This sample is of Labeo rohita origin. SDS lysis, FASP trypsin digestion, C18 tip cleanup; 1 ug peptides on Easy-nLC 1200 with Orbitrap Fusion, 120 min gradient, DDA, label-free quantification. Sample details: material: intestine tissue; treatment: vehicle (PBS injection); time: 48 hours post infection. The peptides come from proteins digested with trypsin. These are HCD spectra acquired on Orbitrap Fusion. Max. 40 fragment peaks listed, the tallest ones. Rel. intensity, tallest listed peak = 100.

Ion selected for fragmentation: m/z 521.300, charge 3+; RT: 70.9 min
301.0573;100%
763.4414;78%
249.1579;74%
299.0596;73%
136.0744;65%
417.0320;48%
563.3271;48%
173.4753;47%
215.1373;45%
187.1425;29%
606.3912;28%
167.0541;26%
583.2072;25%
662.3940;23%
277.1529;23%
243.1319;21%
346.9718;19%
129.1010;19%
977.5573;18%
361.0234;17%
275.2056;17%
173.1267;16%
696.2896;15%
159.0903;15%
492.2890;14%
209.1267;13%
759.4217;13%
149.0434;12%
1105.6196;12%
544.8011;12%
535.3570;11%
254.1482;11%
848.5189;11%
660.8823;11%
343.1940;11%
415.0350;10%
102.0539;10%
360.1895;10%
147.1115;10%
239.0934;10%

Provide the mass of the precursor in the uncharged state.
1560.878 Da; that is (m/z − 1.00728) times 3.

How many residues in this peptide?
It has 13 residues.

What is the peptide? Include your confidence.
* IETLQEEIAFLKK (confidence 0.99)

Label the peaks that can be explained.
| m/z | ion |
|---|---|
| 102.05 | immonium E |
| 129.10 | y1-H2O |
| 147.11 | y1 |
| 215.14 | a2 |
| 243.13 | b2 |
| 275.21 | y2 |
| 535.36 | y4 |
| 544.80 | y9-NH3^2 |
| 606.39 | y5 |
| 848.52 | y7 |
| 977.56 | y8 |
| 1105.62 | y9 |

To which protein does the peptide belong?
Desmin (H4Q32_011882, A0ABQ8MKH9), residues 230 to 242; the same sequence is also encoded elsewhere (other genes: 1).

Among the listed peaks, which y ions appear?
y1, y2, y4, y5, y7, y8 and y9.

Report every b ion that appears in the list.
b2.